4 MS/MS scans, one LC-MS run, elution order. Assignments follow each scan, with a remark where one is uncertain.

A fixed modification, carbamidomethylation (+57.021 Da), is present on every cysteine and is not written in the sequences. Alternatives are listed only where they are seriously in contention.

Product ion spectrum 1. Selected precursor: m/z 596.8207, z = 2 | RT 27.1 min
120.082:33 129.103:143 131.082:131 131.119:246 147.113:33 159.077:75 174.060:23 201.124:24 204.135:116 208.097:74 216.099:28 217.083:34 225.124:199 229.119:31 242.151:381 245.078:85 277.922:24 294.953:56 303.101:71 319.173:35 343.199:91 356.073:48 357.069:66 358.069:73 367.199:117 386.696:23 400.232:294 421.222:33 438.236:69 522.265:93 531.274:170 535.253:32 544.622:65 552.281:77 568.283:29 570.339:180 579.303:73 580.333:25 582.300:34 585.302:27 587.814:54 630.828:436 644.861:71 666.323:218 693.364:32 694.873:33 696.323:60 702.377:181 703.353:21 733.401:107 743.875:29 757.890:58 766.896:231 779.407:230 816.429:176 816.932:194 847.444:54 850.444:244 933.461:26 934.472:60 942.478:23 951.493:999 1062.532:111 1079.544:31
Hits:
* IQTALNNAYGK - confident
Precursor mass error: +1.7 ppm | Neutral mass: 1191.627 Da
Peak annotations:
120.082 33 unknown
129.103 143 y1-H2O
131.082 131 unknown
131.119 246 unknown
147.113 33 y1
159.077 75 unknown
174.060 23 unknown
201.124 24 unknown
204.135 116 y2
208.097 74 unknown
216.099 28 unknown
217.083 34 unknown
225.124 199 b2-NH3
229.119 31 unknown
242.151 381 b2
245.078 85 unknown
277.922 24 unknown
294.953 56 unknown
303.101 71 unknown
319.173 35 unknown
343.199 91 b3
356.073 48 unknown
357.069 66 unknown
358.069 73 unknown
367.199 117 y3
386.696 23 unknown
400.232 294 unknown
421.222 33 unknown
438.236 69 y4
522.265 93 unknown
531.274 170 y10-H2O(2+)
535.253 32 y5-NH3
544.622 65 unknown
552.281 77 y5
568.283 29 unknown
570.339 180 unknown
579.303 73 unknown
580.333 25 unknown
582.300 34 unknown
585.302 27 unknown
587.814 54 p-H2O(2+)
630.828 436 unknown
644.861 71 unknown
666.323 218 y6
693.364 32 unknown
694.873 33 unknown
696.323 60 unknown
702.377 181 unknown
703.353 21 unknown
733.401 107 unknown
743.875 29 unknown
757.890 58 unknown
766.896 231 unknown
779.407 230 y7
816.429 176 unknown
816.932 194 unknown
847.444 54 unknown
850.444 244 y8
933.461 26 unknown
934.472 60 y9-NH3
942.478 23 unknown
951.493 999 y9
1062.532 111 y10-NH3
1079.544 31 y10

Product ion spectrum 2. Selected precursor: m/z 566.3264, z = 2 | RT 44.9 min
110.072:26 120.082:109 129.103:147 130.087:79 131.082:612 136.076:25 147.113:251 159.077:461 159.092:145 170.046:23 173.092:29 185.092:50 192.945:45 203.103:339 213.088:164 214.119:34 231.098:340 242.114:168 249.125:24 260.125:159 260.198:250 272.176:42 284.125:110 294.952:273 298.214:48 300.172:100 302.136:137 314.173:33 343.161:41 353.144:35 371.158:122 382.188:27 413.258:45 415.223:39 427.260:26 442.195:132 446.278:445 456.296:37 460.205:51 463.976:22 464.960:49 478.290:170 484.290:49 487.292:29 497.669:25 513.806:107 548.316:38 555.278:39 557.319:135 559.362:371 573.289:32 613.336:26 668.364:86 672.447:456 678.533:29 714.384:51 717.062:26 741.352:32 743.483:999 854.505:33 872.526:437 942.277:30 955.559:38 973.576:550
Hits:
* SATEALLWLK - confident
Precursor mass error: +4.1 ppm | Neutral mass: 1130.638 Da
Peak annotations:
110.072 26 unknown
120.082 109 unknown
129.103 147 y1-H2O
130.087 79 y1-NH3
131.082 612 a2
136.076 25 unknown
147.113 251 y1
159.077 461 b2
159.092 145 W immonium
170.046 23 unknown
173.092 29 int. AT
185.092 50 unknown
192.945 45 unknown
203.103 339 int. TE-CO
213.088 164 int. TE-H2O
214.119 34 unknown
231.098 340 int. TE
242.114 168 b3-H2O
249.125 24 unknown
260.125 159 b3
260.198 250 y2
272.176 42 int. LW-CO
284.125 110 int. ATE-H2O
294.952 273 unknown
298.214 48 int. ALL
300.172 100 int. LW
302.136 137 int. ATE
314.173 33 int. EAL
343.161 41 unknown
353.144 35 unknown
371.158 122 b4-H2O
382.188 27 unknown
413.258 45 int. LLW
415.223 39 int. TEAL
427.260 26 int. EALL
442.195 132 b5-H2O
446.278 445 y3
456.296 37 unknown
460.205 51 b5
463.976 22 unknown
464.960 49 unknown
478.290 170 y8-H2O(2+)
484.290 49 int. ALLW
487.292 29 y8(2+)
497.669 25 unknown
513.806 107 y9-H2O(2+)
548.316 38 unknown
555.278 39 b6-H2O
557.319 135 p-H2O(2+)
559.362 371 y4
573.289 32 b6
613.336 26 unknown
668.364 86 b7-H2O
672.447 456 y5
678.533 29 unknown
714.384 51 unknown
717.062 26 unknown
741.352 32 unknown
743.483 999 y6
854.505 33 unknown
872.526 437 y7
942.277 30 unknown
955.559 38 y8-H2O
973.576 550 y8

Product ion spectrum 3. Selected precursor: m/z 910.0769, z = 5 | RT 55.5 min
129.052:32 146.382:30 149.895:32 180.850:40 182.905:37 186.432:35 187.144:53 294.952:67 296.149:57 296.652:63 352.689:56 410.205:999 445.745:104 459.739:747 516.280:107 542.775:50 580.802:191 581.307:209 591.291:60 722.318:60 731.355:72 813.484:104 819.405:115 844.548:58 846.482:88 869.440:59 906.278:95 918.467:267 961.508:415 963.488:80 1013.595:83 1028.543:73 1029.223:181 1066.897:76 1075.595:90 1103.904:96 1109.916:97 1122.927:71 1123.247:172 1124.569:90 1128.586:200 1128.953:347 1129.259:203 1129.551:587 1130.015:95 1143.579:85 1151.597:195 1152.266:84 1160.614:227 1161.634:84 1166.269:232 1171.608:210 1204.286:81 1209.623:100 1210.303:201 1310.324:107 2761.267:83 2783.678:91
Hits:
* HAPRCPENAFFLDHVRTSFLLNLRRQLPQNVLDTSWPT - tentative
Neutral mass: 4545.348 Da
Peak annotations:
129.052 32 unknown
146.382 30 unknown
149.895 32 unknown
180.850 40 unknown
182.905 37 unknown
186.432 35 unknown
187.144 53 unknown
294.952 67 unknown
296.149 57 unknown
296.652 63 unknown
352.689 56 unknown
410.205 999 unknown
445.745 104 unknown
459.739 747 unknown
516.280 107 unknown
542.775 50 unknown
580.802 191 unknown
581.307 209 unknown
591.291 60 unknown
722.318 60 unknown
731.355 72 unknown
813.484 104 unknown
819.405 115 y14-NH3(2+)
844.548 58 unknown
846.482 88 unknown
869.440 59 unknown
906.278 95 unknown
918.467 267 y8
961.508 415 unknown
963.488 80 unknown
1013.595 83 unknown
1028.543 73 unknown
1029.223 181 unknown
1066.897 76 unknown
1075.595 90 unknown
1103.904 96 unknown
1109.916 97 unknown
1122.927 71 y28(3+)
1123.247 172 unknown
1124.569 90 unknown
1128.586 200 unknown
1128.953 347 unknown
1129.259 203 unknown
1129.551 587 unknown
1130.015 95 unknown
1143.579 85 unknown
1151.597 195 unknown
1152.266 84 unknown
1160.614 227 unknown
1161.634 84 unknown
1166.269 232 unknown
1171.608 210 unknown
1204.286 81 unknown
1209.623 100 unknown
1210.303 201 b30(3+)
1310.324 107 unknown
2761.267 83 unknown
2783.678 91 unknown

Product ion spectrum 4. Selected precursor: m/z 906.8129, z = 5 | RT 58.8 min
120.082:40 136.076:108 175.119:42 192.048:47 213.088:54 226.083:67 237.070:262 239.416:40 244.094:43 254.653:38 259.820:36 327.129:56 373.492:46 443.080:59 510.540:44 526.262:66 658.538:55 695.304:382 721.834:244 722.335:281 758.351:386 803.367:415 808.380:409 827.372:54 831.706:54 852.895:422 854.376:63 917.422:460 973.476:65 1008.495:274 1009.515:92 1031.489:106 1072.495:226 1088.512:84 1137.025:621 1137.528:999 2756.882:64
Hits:
* [Acetyl]-LMVMFGETPSWDLEQKYCPDNLEVYFEDEDRAELYR - tentative
Neutral mass: 4529.028 Da
Peak annotations:
120.082 40 F immonium
136.076 108 Y immonium
175.119 42 y1
192.048 47 unknown
213.088 54 int. PD
226.083 67 unknown
237.070 262 unknown
239.416 40 unknown
244.094 43 unknown
254.653 38 unknown
259.820 36 unknown
327.129 56 int. PDN
373.492 46 unknown
443.080 59 unknown
510.540 44 unknown
526.262 66 y8(2+)
658.538 55 unknown
695.304 382 unknown
721.834 244 y11(2+)
722.335 281 y11(2+) isotope
758.351 386 y18(3+)
803.367 415 y12(2+)
808.380 409 unknown
827.372 54 unknown
831.706 54 unknown
852.895 422 y13(2+)
854.376 63 unknown
917.422 460 y14(2+)
973.476 65 unknown
1008.495 274 unknown
1009.515 92 unknown
1031.489 106 unknown
1072.495 226 unknown
1088.512 84 unknown
1137.025 621 y18(2+)
1137.528 999 y18(2+) isotope
2756.882 64 unknown

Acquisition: Species: Homo sapiens. Frag. method: HCD.